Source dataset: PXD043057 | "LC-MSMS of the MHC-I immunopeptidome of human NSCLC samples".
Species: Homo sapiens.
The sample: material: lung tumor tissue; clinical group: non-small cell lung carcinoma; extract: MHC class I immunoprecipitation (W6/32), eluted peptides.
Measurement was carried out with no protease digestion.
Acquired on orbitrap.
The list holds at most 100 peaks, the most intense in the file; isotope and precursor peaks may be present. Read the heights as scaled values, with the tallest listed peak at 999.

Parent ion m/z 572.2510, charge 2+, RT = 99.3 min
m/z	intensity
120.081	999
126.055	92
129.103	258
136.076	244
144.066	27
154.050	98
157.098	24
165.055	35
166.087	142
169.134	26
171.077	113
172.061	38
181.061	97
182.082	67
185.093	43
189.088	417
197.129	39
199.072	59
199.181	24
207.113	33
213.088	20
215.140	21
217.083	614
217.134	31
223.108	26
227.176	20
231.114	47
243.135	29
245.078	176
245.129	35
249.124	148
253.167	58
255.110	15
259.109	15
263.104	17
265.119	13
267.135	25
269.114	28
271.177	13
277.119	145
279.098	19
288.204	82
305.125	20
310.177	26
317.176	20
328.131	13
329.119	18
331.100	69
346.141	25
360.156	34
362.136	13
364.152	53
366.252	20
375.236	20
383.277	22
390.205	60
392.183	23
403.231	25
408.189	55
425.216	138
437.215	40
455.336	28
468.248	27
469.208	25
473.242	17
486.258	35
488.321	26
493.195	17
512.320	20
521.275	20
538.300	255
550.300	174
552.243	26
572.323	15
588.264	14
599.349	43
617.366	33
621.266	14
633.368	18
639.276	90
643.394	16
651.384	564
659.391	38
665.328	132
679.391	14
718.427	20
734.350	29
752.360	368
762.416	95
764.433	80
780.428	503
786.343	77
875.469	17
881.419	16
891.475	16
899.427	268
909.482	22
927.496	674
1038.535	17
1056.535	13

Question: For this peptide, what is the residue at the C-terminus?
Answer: L/I (leucine or isoleucine).

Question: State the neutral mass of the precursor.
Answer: Mass (neutral) 1142.487 Da, computed as (m/z − 1.00728) × 2.

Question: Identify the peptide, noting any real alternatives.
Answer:
#1 DEFSDFDRL (confidence 0.99)

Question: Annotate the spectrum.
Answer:
120.081,immonium F
217.083,a(2)
245.078,b(2)
271.177,y(2)-NH3
288.204,y(2)
364.152,a(3)
403.231,y(3)
550.300,y(4)
665.328,y(5)
734.350,y(6)-H2O
752.360,y(6)
881.419,y(7)-H2O
899.427,y(7)
Looks chimeric with: SEFELLRSY (2+, m/z 572.29): y(1) 182.082, y(2) 269.114, y(3) 425.216, b(4) 493.195, y(4) 538.300, y(5) 651.384, y(6) 780.428, b(7) 875.469, y(7) 927.496, y(8) 1056.535